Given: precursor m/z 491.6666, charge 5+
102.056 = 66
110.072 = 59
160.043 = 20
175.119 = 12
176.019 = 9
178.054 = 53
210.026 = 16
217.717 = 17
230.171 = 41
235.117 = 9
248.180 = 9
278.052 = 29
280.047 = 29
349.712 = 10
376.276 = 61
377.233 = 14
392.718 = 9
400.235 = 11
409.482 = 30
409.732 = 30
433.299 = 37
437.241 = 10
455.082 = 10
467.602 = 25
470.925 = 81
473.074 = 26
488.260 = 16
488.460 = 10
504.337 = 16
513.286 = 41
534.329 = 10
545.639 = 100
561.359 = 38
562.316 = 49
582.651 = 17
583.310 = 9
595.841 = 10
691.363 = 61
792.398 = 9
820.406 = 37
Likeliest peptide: (tmt)-FNAEEPHDK(tmt)ETHGQK(tmt)
Chance of being right: 99%
Other possibilities: n/a
Protein: Paternally-expressed gene 3 protein (Peg3, A0A8I5Y6D0) | Position in protein: 1021-1035 | Protein's organism: Rattus norvegicus
Marked peaks:
mz,ion
102.056,E immonium
110.072,H immonium
230.171,tag ion
235.117,PH internal
349.712,y4^2+
376.276,y1
400.235,y5^2+
467.602,y8^3+
488.260,p-NH3^5+
488.460,p-NH3^5+ isotope
504.337,y2
513.286,y9^3+
534.329,a3
545.639,y10^3+
561.359,y3
562.316,b3
691.363,b4
820.406,b5

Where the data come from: Sample origin: Rattus norvegicus. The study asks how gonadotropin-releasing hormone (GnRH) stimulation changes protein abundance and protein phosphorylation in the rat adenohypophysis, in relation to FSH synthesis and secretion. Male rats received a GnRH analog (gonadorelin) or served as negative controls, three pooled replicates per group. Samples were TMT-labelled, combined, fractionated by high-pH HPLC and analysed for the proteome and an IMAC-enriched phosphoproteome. Conditions of this sample: material: adenohypophysis; multiplexed conditions: negative control and GnRH (gonadorelin) treated. Enzyme used for proteolysis: trypsin. Instrument: Q Exactive HF, HCD.